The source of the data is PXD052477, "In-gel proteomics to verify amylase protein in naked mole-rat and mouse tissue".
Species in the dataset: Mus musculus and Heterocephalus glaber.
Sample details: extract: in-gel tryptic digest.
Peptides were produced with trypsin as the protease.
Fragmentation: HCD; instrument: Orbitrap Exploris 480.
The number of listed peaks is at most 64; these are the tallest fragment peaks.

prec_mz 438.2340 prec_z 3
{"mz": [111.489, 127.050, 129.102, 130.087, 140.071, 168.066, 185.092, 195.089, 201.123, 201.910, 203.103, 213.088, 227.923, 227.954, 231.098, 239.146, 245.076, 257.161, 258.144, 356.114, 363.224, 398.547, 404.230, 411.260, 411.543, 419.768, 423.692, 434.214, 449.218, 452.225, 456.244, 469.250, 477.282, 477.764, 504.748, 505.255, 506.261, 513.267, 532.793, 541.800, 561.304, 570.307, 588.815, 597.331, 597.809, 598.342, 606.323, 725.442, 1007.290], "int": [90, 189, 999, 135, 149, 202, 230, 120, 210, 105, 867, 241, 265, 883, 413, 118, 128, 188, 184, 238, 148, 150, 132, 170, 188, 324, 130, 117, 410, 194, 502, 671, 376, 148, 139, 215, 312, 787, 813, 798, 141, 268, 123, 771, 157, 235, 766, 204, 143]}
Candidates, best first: {"TEEDLKKGHQK": "99%"}
Chemical formula: C55H93N17O20 | Calculated mass: 1311.6783 Da | Precursor mass error: +1.4 ppm | Intensity explained: 50% | Bond coverage: 6 of 10 | Order taken from the database: G8-K11
Annotation: 129.10 (y1-H2O), 130.09 (y1-NH3), 195.09 (internal-GH), 203.10 (a2), 213.09 (b2-H2O), 231.10 (b2), 245.08 (internal-ED), 257.16 (y2-H2O), 258.14 (y2-NH3), 363.22 (y6++), 419.77 (y7++), 452.23 (y4-NH3), 469.25 (y4), 477.28 (y8++), 532.79 (y9-H2O++), 541.80 (y9++), 597.81 (y10-NH3++), 606.32 (y10++), 725.44 (y6)